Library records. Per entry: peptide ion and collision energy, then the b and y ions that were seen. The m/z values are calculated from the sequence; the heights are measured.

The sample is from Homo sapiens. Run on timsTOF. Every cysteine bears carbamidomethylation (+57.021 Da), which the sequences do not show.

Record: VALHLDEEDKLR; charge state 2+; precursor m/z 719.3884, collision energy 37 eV
416.30 67 y3
421.26 67 b4
531.32 67 y4
534.34 75 b5
649.37 45 b6
660.37 52 y5
778.41 59 b7
789.41 63 y6
904.44 62 y7
907.45 50 b8
1017.52 100 y8
1022.48 40 b9
1150.57 30 b10
1154.58 70 y9
1263.66 43 b11

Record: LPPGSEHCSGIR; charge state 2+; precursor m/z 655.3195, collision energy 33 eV
345.22 25 y3
592.29 32 y5
729.35 100 y6
858.39 33 y7
878.38 39 b8
1002.44 42 y9
1099.49 38 y10
1135.52 49 b11

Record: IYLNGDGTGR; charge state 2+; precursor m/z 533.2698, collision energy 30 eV
277.15 28 b2
333.19 30 y3
390.21 18 y4
390.24 9 b3
504.28 30 b4
505.24 23 y5
562.26 28 y6
676.30 100 y7
676.33 13 b6
789.38 64 y8
834.40 14 b8
952.45 12 y9